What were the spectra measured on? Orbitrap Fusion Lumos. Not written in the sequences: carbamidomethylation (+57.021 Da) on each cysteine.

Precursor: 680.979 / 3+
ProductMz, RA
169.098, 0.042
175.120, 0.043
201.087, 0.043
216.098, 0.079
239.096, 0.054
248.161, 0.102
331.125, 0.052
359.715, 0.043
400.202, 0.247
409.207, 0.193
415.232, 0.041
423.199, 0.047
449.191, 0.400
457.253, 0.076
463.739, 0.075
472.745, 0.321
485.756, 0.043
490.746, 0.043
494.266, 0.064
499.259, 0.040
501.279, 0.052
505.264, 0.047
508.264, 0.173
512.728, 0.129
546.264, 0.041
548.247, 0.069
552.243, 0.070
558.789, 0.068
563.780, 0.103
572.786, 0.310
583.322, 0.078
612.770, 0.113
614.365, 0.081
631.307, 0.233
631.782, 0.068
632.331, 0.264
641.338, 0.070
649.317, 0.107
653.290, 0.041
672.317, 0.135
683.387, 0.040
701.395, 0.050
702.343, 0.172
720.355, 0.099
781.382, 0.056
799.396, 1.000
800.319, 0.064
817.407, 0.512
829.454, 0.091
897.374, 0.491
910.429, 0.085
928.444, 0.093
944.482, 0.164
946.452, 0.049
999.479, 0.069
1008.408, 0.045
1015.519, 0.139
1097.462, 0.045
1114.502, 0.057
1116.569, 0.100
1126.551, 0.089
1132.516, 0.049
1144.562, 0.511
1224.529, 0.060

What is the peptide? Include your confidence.
KRSELSQDAEPAGS[+79.9663]QETK
Estimated probability: 95%
Alternative assignments: nothing close

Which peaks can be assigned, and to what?
- 169.098: int(PA)
- 201.087: int(AE)
- 216.098: int(SQ)
- 248.161: y2
- 331.125: int(SQD)
- 400.202: y8-H3PO4++
- 415.232: b7++
- 449.191: y8++
- 463.739: b8-H2O++
- 472.745: b8++
- 499.259: b9-H2O++
- 501.279: b4
- 505.264: y4
- 508.264: b9++
- 563.780: b10-H2O++
- 572.786: b10++
- 614.365: b5
- 631.307: y6-H3PO4
- 683.387: b6-H2O
- 701.395: b6
- 702.343: y7-H3PO4
- 799.396: y8-H3PO4
- 800.319: y7
- 829.454: b7
- 897.374: y8
- 928.444: y9-H3PO4
- 944.482: b8
- 999.479: y10-H3PO4
- 1008.408: y9-H2O
- 1015.519: b9
- 1097.462: y10
- 1114.502: y11-H3PO4
- 1116.569: a10
- 1126.551: b10-H2O
- 1144.562: b10

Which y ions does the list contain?
y2, y4, y7, y8 and y10.

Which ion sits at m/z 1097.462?
The ion y10 accounts for m/z 1097.462: the last 10 residues (AEPAGSQETK), charge 1+.

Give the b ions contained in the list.
b4, b5, b6, b7, b8, b9 and b10.